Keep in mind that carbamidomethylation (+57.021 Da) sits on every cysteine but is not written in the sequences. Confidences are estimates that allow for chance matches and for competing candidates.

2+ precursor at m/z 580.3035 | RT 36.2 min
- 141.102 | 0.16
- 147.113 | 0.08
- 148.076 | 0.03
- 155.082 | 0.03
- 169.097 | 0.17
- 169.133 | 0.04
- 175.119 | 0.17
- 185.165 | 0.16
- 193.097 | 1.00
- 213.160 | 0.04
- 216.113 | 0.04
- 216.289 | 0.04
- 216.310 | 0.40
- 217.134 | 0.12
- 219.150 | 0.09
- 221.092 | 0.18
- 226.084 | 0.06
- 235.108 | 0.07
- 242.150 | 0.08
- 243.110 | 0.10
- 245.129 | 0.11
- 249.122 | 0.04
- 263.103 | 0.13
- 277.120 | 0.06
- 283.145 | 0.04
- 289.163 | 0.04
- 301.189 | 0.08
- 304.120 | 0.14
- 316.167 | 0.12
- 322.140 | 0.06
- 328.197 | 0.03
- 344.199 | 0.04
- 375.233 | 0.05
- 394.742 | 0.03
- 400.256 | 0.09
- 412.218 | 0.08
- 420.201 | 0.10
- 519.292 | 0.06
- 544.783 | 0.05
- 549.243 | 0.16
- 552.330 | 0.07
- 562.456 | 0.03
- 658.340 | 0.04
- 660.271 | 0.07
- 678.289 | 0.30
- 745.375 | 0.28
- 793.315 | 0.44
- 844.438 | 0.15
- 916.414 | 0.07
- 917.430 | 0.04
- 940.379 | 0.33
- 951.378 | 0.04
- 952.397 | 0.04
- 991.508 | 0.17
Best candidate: APFVSEEVGPK
Certainty: very strong
PTMs: none
Molecular formula: C53H82N12O17
Calculated monoisotopic mass: 1158.5921 Da
Error: +0.3 ppm
Matched intensity: 22%
Bonds covered: 8 of 10
Fragment matches:
745.375 y7
169.097 b2
991.508 y9
141.102 a2
844.438 y8
316.167 b3
400.256 y4
147.113 y1
301.189 y3
544.783 y10 2+
658.340 y6
344.199 int. PFV
Likely also present: GYFDEEMNR, 2+, precursor 580.74. Ions: y1 175.119, b2 221.092, y2 289.163, y3 420.201, y4 549.243, y5 678.289, y6 793.315, y7 940.379

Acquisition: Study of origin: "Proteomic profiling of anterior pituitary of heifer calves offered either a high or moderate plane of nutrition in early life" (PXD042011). This one is from Bos taurus. Experimental condition: material: anterior pituitary; time: 21 weeks of age. Proteolysis: trypsin. Acquired on Q Exactive HF with HCD.